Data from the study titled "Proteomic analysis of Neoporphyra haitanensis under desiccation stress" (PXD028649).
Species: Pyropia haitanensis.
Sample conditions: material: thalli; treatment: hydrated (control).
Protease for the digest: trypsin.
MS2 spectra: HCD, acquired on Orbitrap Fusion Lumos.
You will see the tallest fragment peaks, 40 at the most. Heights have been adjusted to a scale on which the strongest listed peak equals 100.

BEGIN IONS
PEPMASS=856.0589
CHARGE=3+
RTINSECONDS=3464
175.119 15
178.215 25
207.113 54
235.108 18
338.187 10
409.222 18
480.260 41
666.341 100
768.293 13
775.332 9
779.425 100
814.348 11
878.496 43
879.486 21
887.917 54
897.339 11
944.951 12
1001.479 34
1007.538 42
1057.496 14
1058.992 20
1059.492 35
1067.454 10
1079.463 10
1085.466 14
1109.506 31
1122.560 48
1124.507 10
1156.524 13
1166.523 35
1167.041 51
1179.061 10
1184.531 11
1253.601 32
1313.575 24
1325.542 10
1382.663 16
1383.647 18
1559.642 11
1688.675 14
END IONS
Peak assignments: 175.12 = y1 +R, 338.19 = y2 +Y, 409.22 = y3 +A, 480.26 = y4 +A, 666.34 = y5 +W, 779.43 = y6 +I, 878.50 = y7 +V, 1007.54 = y8 +E, 1122.56 = y9 +D, 1253.60 = y10 +M, 1382.66 = y11 +E, 1058.99 = y18++, 1109.51 = y19++ +T, 1166.52 = y20++ +N, 235.11 = b2 +AY, 814.35 = b7, 1085.47 = b10 +PSS, 1184.53 = b11 +V, 1313.58 = b12 +E, 1559.64 = b14 +MD, 1688.68 = b15 +E, 1067.45 = b10-H2O, 207.11 = a2, 1059.49 = y18++ isotope
Candidates:
1. AYNTDNLPSSVEMDEVIWAAYR and a sodium ion in place of a proton (+21.982 Da), position not fixed by the fragments 0.90
Measured neutral mass: 2565.155 Da